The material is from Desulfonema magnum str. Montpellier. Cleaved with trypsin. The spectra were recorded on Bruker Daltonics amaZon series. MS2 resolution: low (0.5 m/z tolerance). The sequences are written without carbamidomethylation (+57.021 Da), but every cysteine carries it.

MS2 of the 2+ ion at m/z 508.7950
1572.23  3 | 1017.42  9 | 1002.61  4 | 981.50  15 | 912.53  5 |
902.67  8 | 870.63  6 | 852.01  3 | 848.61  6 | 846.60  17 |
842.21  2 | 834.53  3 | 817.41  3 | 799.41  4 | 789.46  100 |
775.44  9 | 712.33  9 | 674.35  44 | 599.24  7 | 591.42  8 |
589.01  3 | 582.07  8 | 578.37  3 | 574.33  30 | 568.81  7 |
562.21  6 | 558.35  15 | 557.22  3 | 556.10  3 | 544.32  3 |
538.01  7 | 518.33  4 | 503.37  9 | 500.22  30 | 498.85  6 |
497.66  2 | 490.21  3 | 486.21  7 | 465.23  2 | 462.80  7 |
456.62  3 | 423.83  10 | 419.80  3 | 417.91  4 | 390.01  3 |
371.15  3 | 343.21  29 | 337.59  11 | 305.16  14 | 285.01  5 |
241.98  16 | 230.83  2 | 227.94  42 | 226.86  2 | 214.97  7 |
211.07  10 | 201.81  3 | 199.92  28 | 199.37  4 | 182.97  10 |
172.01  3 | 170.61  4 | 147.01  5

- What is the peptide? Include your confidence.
  VAAEEVLSAK 99%

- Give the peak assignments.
  343.21 is a4 | 846.60 is y8 | 241.98 is b3 | 305.16 is y3 | 423.83 is y8^2+ | 712.33 is b7 | 775.44 is y7 | 599.24 is b6 | 147.01 is y1 | 799.41 is b8 | 371.15 is b4

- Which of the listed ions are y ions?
  y1, y3, y7 and y8.

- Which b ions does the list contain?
  b3, b4, b6, b7 and b8.